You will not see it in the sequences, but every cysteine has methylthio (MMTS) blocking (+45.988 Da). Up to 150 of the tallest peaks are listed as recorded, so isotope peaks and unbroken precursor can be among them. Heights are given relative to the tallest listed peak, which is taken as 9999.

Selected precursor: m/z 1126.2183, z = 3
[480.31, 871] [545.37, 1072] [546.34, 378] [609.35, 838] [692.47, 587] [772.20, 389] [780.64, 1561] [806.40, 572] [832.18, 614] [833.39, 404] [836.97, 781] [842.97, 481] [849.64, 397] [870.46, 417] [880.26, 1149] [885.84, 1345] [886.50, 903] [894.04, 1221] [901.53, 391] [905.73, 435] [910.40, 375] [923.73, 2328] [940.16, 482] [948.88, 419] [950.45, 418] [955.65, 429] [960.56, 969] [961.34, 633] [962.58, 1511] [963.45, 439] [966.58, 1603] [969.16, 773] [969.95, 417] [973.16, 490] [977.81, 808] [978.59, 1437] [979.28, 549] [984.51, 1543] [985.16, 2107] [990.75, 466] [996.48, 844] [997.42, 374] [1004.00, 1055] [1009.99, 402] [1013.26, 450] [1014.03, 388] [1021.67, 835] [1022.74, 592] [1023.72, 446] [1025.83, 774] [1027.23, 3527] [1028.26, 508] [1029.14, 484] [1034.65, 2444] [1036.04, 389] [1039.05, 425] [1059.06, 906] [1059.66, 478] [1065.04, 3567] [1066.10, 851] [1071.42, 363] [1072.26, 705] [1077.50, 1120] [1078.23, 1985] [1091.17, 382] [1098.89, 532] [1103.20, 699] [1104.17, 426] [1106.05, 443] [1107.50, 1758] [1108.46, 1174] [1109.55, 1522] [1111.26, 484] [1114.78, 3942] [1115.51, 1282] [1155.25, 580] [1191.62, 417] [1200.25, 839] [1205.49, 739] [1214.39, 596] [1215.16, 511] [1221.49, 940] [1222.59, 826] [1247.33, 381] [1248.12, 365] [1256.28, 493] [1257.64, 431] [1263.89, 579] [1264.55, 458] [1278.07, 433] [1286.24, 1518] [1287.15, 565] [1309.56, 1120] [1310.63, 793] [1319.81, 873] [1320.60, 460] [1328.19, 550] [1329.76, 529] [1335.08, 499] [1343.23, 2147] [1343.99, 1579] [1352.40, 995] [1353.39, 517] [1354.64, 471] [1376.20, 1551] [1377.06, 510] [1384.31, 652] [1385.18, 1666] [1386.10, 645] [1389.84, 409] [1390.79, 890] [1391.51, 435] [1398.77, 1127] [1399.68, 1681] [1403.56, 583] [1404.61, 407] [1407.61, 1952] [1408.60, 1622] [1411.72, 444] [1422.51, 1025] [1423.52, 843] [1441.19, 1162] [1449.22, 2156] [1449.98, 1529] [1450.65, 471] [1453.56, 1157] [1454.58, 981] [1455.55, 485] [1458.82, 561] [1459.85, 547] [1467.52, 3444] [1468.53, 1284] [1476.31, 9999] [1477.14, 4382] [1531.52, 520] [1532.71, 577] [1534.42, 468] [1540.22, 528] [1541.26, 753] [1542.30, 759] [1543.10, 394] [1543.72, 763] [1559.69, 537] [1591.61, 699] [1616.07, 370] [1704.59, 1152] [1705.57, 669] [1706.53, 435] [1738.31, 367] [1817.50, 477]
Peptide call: AIIKHENGSTEEIHLNHTMNEQQIEWFK
Confidence in the match: confident
Next best: n/a
Modified residues: none | Elemental formula: C148H226N42O47S | Calculated monoisotopic mass: 3375.6306 Da | Precursor mass error: +0.7 ppm | Order not shown by the fragments: A1-I2, T10-E12, I13-H14, Q22-I24, W26-K28
Identified fragments: 480.31: y3; 545.37: b5-H2O; 609.35: y4; 692.47: b6; 780.64: b14^2; 806.40: b7; 894.04: b16^2; 923.73: b24^3; 950.45: b9; 962.58: b17^2; 966.58: b25^3; 978.59: y7; 984.51: y24^3; 1004.00: b18-H2O^2; 1027.23: y25^3; 1034.65: y16^2; 1065.04: y26^3; 1107.50: y8; 1108.46: y8+i; 1200.25: b21^2; 1221.49: y9; 1222.59: y9+i; 1257.64: y20^2; 1286.24: y21^2; 1309.56: b12; 1310.63: b12+i; 1343.23: y22^2; 1352.40: y10; 1353.39: y10+i; 1398.77: y23-H2O^2; 1407.61: y23^2; 1449.22: b25^2; 1453.56: y11; 1454.58: y11+i; 1467.52: y24-H2O^2 or y24-NH3^2; 1476.31: y24^2; 1540.22: y25^2; 1559.69: b14; 1704.59: y13; 1705.57: y13+i

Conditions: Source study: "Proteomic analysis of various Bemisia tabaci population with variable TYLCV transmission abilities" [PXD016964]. The sample was obtained from Bemisia tabaci. Sample conditions: material: whole adult insects; medium: cotton seedlings. The enzyme used for digestion was trypsin. Recorded on LTQ Orbitrap Velos. Expect fragment mass errors of up to 0.5 m/z.